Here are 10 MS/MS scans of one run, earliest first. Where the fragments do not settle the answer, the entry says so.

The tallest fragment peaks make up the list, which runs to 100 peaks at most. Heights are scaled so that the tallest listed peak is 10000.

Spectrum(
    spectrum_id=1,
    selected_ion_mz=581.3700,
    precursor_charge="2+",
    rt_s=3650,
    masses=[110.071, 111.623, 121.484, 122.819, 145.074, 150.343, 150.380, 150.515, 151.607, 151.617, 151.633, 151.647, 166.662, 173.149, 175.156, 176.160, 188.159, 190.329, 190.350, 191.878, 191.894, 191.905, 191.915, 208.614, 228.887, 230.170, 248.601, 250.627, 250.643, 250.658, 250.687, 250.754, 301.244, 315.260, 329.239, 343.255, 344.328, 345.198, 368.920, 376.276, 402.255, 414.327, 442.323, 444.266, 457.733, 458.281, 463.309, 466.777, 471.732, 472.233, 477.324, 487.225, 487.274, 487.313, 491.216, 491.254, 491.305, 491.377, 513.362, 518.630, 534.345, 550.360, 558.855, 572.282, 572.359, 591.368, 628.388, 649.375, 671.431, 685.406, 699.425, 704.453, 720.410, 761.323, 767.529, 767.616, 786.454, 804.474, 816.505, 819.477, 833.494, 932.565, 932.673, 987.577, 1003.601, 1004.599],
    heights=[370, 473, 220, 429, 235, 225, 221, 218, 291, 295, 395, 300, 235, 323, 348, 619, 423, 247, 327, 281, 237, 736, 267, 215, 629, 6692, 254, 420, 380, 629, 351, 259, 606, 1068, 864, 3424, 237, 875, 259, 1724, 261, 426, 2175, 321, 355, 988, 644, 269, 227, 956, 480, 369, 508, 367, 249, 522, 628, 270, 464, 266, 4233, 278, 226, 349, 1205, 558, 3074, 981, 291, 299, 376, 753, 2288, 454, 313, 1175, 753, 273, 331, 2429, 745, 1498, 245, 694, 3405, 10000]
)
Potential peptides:
1. (+229.16)-LVADGTK(+229.16) 90%
Monoisotopic mass: 1160.7171 Da; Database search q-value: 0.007
Fragment annotation: 230.170 tag ion | 315.260 a1 | 343.255 b1 | 376.276 y1 | 414.327 a2 | 442.323 b2 | 477.324 y2 | 513.362 b3 | 534.345 y3 | 572.359 precursor-H2O 2+ | 628.388 b4 | 649.375 y4 | 685.406 b5 | 720.410 y5 | 786.454 b6 | 819.477 y6

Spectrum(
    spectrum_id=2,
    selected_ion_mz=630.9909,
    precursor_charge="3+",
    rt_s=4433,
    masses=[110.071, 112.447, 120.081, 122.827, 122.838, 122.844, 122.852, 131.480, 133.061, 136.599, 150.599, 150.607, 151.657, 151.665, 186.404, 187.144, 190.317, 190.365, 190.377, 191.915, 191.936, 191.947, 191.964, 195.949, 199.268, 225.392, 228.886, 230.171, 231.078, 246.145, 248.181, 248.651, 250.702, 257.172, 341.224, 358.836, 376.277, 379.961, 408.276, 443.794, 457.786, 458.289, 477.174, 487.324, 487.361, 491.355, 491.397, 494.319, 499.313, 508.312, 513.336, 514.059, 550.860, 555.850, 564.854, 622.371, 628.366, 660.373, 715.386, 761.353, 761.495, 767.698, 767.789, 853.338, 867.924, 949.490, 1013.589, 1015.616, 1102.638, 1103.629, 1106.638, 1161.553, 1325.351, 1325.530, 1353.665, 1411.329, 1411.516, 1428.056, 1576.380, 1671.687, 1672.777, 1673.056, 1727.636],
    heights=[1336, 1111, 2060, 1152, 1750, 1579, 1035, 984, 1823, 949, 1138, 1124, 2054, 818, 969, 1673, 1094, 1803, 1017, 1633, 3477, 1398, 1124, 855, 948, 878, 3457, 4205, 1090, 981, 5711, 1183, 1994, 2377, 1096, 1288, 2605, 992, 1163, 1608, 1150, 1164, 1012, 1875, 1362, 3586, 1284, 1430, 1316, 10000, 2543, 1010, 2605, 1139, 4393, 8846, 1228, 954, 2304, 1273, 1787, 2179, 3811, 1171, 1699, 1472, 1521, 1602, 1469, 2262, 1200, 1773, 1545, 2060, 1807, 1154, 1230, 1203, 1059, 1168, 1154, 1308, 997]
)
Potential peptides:
1. (+229.16)-IDAGEFSADQDHK(+229.16) 75%
Fragment annotation: 110.071 Imm-H | 120.081 Imm-F | 230.171 tag ion | 257.172 y2 2+ | 376.277 y1 | 458.289 b2 | 513.336 y2 | 628.366 y3 | 715.386 b5 | 949.490 b7

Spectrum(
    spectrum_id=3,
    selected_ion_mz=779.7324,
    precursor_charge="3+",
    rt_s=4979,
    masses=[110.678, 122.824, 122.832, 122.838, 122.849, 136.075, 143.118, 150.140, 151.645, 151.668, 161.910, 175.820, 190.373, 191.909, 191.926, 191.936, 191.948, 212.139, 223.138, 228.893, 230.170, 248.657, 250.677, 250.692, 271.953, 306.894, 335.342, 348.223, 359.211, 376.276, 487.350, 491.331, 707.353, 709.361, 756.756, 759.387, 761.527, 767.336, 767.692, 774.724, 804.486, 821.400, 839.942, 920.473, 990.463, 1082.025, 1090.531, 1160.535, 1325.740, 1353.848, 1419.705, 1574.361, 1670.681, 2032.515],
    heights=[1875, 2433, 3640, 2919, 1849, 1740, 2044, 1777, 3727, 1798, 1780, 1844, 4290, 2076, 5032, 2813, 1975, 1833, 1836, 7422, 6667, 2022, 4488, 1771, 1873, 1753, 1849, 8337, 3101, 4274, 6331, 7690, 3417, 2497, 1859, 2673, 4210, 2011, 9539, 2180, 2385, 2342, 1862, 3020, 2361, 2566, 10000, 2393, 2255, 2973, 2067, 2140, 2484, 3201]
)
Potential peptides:
1. (+229.16)-EYANNVYEVSEDYRK(+229.16) 75%
Fragment annotation: 136.075 Imm-Y | 230.170 tag ion | 348.223 y3 2+ | 359.211 b1 | 376.276 y1 | 707.353 b4 | 709.361 y9 2+ | 821.400 b5 | 920.473 b6

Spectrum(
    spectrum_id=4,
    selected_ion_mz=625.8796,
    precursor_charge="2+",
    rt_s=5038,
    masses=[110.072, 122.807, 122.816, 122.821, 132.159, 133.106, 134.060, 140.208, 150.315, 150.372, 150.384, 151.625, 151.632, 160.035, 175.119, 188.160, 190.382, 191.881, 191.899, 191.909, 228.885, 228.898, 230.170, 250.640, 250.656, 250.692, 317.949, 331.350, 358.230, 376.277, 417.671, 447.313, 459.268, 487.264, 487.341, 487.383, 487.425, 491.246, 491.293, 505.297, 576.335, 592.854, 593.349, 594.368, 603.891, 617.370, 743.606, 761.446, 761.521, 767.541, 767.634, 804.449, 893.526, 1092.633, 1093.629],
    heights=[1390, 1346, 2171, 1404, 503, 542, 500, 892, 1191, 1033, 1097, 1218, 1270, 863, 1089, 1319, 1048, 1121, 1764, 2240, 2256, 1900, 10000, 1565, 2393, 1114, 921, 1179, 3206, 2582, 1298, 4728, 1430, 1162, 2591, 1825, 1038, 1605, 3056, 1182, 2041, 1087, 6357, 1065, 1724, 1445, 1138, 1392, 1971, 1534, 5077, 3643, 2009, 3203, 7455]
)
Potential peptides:
1. (+229.16)-QFALDAK(+229.16) 55%
Fragment annotation: 230.170 tag ion | 358.230 b1 | 376.277 y1 | 447.313 y2 | 505.297 b2 | 576.335 b3 | 617.370 precursor-NH3 2+ | 804.449 b5 | 893.526 y6

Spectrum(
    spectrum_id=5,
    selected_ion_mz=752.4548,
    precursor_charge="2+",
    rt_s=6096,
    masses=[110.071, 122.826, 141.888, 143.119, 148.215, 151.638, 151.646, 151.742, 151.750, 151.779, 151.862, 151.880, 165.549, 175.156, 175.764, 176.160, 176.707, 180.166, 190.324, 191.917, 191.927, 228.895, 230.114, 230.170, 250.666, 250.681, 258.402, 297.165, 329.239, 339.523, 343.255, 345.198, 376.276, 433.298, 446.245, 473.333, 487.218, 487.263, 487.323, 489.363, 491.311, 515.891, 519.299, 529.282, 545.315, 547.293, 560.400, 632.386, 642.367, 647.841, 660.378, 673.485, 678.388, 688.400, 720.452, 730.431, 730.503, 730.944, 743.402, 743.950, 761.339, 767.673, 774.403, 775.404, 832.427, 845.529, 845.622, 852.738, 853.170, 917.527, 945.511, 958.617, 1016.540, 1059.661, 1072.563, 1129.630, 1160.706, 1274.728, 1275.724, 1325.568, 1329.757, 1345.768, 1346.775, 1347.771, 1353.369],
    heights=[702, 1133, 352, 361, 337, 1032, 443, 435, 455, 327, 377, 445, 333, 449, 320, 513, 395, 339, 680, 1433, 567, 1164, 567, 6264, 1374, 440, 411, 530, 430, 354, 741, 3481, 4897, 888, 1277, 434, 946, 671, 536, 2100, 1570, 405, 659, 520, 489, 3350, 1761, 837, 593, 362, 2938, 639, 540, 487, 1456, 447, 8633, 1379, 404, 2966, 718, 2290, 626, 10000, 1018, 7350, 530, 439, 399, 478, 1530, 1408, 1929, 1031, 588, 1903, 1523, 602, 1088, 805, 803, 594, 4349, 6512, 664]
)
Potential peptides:
1. (+229.16)-DTTINGLAIK(+229.16) 90%
Monoisotopic mass: 1502.9074 Da; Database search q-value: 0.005
Fragment annotation: 230.170 tag ion | 345.198 b1 | 376.276 y1 | 446.245 b2 | 489.363 y2 | 519.299 a3 | 529.282 b3-H2O | 547.293 b3 | 560.400 y3 | 632.386 a4 | 642.367 b4-H2O | 660.378 b4 | 673.485 y4 | 730.503 y5 | 743.950 precursor-NH3 2+

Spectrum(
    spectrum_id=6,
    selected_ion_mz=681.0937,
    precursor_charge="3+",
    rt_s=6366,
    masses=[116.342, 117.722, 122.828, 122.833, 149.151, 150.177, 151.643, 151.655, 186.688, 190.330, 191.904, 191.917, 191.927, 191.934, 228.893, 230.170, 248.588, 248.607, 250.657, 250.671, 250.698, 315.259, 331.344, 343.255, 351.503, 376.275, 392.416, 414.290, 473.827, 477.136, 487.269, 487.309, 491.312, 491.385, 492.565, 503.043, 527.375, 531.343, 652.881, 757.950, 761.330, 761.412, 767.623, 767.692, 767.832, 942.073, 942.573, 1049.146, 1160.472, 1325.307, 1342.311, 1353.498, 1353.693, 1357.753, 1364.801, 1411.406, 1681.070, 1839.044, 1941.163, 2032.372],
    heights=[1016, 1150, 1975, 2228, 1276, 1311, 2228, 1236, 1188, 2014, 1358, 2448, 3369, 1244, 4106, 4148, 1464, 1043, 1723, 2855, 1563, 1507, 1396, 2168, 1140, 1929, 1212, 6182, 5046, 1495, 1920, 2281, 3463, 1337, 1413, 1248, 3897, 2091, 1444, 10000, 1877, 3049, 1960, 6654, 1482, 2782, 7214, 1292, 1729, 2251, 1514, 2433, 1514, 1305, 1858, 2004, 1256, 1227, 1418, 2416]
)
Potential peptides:
1. (+229.16)-IAIPIAGDDAAAK(+229.16)K(+229.16) 90%
Monoisotopic mass: 2040.2552 Da; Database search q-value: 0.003; Species: Lacticaseibacillus rhamnosus
Fragment annotation: 230.170 tag ion | 315.259 a1 | 343.255 b1 | 376.275 y1 | 414.290 b2 | 473.827 y5 2+ | 527.375 b3 | 531.343 y6 2+ | 652.881 y9 2+ | 757.950 y11 2+

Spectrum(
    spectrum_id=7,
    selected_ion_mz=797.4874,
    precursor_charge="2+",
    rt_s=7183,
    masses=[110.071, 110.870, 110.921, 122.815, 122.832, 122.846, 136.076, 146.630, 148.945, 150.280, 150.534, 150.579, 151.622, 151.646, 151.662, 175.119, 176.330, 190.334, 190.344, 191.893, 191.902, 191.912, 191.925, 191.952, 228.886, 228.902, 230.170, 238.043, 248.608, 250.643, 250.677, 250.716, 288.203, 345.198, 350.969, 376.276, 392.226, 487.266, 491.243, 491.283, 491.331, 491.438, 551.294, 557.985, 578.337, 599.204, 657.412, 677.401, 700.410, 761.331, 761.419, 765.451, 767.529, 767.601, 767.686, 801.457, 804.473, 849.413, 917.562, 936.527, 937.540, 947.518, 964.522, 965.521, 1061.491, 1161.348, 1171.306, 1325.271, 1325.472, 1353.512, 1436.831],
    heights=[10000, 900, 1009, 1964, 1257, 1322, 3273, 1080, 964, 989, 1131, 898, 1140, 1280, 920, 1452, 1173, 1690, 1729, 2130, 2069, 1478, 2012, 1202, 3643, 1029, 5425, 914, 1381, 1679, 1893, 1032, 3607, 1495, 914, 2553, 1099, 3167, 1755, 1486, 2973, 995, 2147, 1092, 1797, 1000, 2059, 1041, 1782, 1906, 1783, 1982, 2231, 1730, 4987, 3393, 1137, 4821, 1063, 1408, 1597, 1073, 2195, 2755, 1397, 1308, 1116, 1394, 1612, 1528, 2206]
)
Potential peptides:
1. (+229.16)-QTVVFLVSDK(+229.16) 60%
Fragment annotation: 230.170 tag ion | 376.276 y1 | 578.337 y3 | 657.412 b4 | 677.401 y4 | 804.473 b5 | 917.562 b6 | 937.540 y6

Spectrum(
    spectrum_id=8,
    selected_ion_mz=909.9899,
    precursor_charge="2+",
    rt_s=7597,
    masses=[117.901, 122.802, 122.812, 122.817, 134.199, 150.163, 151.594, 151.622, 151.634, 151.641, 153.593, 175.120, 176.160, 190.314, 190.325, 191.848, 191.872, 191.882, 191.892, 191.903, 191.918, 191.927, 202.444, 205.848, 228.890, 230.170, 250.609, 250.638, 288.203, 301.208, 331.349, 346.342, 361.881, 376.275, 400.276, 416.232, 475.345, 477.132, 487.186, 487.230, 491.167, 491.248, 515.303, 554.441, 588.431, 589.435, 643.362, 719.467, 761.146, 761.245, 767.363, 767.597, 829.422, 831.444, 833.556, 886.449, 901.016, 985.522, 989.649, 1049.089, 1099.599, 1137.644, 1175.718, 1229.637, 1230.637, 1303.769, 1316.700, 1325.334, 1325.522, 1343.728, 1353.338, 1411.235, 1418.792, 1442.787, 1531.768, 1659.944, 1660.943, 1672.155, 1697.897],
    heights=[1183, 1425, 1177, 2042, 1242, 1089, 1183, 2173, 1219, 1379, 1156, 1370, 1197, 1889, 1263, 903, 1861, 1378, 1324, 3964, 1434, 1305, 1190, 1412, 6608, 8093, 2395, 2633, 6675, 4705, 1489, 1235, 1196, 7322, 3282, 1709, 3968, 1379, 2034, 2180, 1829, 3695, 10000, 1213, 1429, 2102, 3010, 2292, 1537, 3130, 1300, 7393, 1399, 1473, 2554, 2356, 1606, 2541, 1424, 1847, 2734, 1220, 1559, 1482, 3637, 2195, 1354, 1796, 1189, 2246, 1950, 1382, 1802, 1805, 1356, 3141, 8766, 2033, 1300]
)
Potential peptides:
1. (+229.16)-ADSNTIEIELTDLR 60%
Fragment annotation: 175.120 y1 | 230.170 tag ion | 288.203 y2 | 301.208 b1 | 416.232 b2 | 831.444 b6 | 1316.700 y11 | 1531.768 b12
Likely co-fragmented peptide: (+229.16)-AVDQGEGVLMIVK(+229.16), charge 2, m/z 909.04; its peaks: 376.275 y1 | 400.276 b2 | 475.345 y2 | 515.303 b3 | 588.431 y3 | 643.362 b4 | 719.467 y4 | 829.422 b6 | 886.449 b7 | 985.522 b8 | 1229.637 b10

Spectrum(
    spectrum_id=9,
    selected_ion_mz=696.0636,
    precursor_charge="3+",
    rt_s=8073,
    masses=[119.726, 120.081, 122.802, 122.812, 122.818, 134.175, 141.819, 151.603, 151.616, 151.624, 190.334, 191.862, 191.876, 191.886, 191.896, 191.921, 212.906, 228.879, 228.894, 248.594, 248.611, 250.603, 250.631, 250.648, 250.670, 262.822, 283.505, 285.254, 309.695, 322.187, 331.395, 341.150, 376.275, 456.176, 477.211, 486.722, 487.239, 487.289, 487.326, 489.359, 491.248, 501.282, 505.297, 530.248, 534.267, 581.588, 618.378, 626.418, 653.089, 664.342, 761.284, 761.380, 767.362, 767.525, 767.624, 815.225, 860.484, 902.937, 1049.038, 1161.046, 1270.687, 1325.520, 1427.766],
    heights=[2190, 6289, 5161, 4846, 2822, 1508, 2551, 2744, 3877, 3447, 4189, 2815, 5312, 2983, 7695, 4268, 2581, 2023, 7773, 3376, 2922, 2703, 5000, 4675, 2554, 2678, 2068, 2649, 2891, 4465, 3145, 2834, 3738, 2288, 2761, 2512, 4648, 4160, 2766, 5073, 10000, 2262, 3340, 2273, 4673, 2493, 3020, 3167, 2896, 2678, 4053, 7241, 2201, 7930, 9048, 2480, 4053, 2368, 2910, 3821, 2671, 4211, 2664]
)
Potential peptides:
1. (+229.16)-AGFLQNFPENLHIK(+229.16) 75%
Fragment annotation: 120.081 Imm-F | 376.275 y1 | 487.289 b3-H2O | 489.359 y2 | 505.297 b3 | 618.378 b4 | 626.418 y3 | 860.484 b6

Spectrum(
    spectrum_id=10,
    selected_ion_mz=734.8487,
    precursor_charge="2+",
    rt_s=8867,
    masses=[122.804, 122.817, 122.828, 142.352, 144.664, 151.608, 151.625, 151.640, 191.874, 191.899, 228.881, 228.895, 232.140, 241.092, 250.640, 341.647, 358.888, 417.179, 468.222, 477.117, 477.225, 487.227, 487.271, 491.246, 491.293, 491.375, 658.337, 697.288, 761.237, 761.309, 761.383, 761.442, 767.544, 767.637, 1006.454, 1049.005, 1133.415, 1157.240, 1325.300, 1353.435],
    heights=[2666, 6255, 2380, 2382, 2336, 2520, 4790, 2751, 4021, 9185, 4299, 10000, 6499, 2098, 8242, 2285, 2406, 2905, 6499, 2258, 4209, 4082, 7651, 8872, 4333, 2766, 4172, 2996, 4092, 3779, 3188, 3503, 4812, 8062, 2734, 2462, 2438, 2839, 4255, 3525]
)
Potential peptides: no reliable match

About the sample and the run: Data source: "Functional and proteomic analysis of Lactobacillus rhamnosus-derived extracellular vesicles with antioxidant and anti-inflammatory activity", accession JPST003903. Derived from Lacticaseibacillus rhamnosus. Vesicles lysed in 8 M urea, reduced with DTT, alkylated with iodoacetamide, trypsin digested, C18 desalted, TMT 6-plex labelled and pooled; nano-LC on PepMap C18 50 cm, 180 min gradient, Orbitrap Exploris 480. Enzymatic digestion was performed using trypsin. Peptides were fragmented with HCD.